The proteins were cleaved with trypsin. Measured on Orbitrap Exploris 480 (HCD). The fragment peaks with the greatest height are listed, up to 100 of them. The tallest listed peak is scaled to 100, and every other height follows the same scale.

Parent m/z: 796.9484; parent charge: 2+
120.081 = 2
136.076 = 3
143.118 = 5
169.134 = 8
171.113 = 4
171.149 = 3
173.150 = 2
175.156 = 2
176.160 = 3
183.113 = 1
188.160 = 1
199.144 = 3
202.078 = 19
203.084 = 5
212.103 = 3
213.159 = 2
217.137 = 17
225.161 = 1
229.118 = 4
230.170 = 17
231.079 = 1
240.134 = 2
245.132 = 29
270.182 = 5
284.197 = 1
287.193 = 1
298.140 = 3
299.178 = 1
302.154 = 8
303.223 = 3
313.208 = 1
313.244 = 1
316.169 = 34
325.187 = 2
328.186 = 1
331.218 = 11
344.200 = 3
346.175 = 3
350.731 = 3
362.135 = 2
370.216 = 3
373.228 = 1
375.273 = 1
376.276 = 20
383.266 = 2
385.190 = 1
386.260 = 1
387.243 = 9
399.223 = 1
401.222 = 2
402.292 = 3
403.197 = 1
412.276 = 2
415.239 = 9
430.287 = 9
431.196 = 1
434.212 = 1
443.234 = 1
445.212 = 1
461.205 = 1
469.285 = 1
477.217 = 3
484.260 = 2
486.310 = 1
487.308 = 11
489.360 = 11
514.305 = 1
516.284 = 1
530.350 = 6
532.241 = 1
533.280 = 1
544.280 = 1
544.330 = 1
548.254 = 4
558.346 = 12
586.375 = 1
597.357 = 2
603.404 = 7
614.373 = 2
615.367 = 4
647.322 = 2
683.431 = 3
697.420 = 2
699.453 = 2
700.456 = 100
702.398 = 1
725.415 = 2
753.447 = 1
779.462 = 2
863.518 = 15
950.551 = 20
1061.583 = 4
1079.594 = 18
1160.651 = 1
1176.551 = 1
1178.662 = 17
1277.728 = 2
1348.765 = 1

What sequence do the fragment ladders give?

The precursor m/z of 796.9484 at charge 2+ translates to a neutral mass of 1591.882 Da.

Reading from the C-terminal end, the y series starts at water plus a proton (19.018):
y1 376.276: +357.258 = K(+229.16)
y2 489.360: +113.084 = L/I
y3 603.404: +114.044 = N
y4 700.456: +97.052 = P
y5 863.518: +163.062 = Y
y6 950.551: +87.033 = S
y7 1079.594: +129.043 = E
y8 1178.662: +99.068 = V
y9 1277.728: +99.066 = V
y10 1348.765: +71.037 = A
Taking the last y ion from MH+ leaves 244.12 = tentatively F + P, or L/I + M, order unknown

Reading from the N-terminal end, the b series starts at a proton (1.007):
b2 245.132: +244.125 = tentatively F + P, or L/I + M, order unknown
b3 316.169: +71.037 = A
b4 415.239: +99.070 = V
b5 514.305: +99.066 = V

Reading, N- to C-terminus: [gap 244.125]AVVESYPNLK(+229.16) (unresolved stretches are given as masses). L stands for leucine or isoleucine, which have the same mass.

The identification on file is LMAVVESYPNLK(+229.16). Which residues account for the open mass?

LM accounts for the 244.125 gap (calc. 244.125).
The peptide's calculated mass is 1591.885 Da.

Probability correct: 0.99
Matched peaks: 376.276 is y_1+; 489.360 is y_2+; 603.404 is y_3+; 700.456 is y_4+; 863.518 is y_5+; 950.551 is y_6+; 1079.594 is y_7+; 1178.662 is y_8+; 1277.728 is y_9+; 1348.765 is y_10+; 245.132 is b_2+; 316.169 is b_3+; 415.239 is b_4+; 514.305 is b_5+; 586.375 is y_3-NH3+; 683.431 is y_4-NH3+; 1061.583 is y_7-H2O+; 1160.651 is y_8-H2O+; 217.137 is a_2+; 387.243 is a_4+; 486.310 is a_5+; 143.118 is internal AV-CO; 171.113 is internal AV; 171.149 is internal VV-CO; 199.144 is internal VV; 203.084 is internal MA; 212.103 is internal PN; 229.118 is internal VE; 270.182 is internal AVV; 302.154 is internal MAV; 325.187 is internal PNL; 328.186 is internal VVE; 399.223 is internal AVVE; 401.222 is internal MAVV; 136.076 is immonium Y; 230.170 is intact tag